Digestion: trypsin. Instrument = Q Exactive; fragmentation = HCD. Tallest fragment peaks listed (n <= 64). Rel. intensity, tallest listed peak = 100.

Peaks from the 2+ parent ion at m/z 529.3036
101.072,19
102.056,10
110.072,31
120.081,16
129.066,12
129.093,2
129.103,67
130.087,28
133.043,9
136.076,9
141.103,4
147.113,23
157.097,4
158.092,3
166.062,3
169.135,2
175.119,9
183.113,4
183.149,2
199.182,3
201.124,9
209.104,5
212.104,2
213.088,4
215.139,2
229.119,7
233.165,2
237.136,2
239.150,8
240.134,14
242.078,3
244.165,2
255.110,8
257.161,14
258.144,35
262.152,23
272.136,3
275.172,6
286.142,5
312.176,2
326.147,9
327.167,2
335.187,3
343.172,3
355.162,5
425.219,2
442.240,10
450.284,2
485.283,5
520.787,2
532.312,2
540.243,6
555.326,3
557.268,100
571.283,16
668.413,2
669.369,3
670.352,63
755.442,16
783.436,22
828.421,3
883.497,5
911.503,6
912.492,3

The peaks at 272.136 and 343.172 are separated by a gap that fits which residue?
A residue mass of 71.037, that of alanine (A), matches the observed gap of 71.036.

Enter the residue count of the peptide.
Its length is 9 residues.

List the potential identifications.
DRAVDLIQK (99%)

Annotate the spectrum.
| m/z | ion |
|---|---|
| 101.072 | imm Q |
| 129.103 | y1-H2O |
| 130.087 | y1-NH3 |
| 147.113 | y1 |
| 201.124 | int(DL-CO) |
| 229.119 | int(DL) |
| 255.110 | b2-NH3 |
| 257.161 | y2-H2O |
| 258.144 | y2-NH3 |
| 272.136 | b2 |
| 275.172 | y2 |
| 286.142 | int(AVD) |
| 326.147 | b3-NH3 |
| 327.167 | b6-NH3^2 |
| 343.172 | b3 |
| 425.219 | b4-NH3 |
| 442.240 | b4 |
| 520.787 | p-NH3^2 |
| 540.243 | b5-NH3 |
| 557.268 | b5 |
| 670.352 | b6 |
| 755.442 | a7 |
| 783.436 | b7 |
| 883.497 | a8 |
| 911.503 | b8 |

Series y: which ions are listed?
y1 and y2.

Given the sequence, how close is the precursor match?
Error in ppm: -0.1 (calculated m/z 529.3037).

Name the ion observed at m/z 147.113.
Ion: y1. m/z: 147.113. Corresponds to the last residue (K), charge 1+.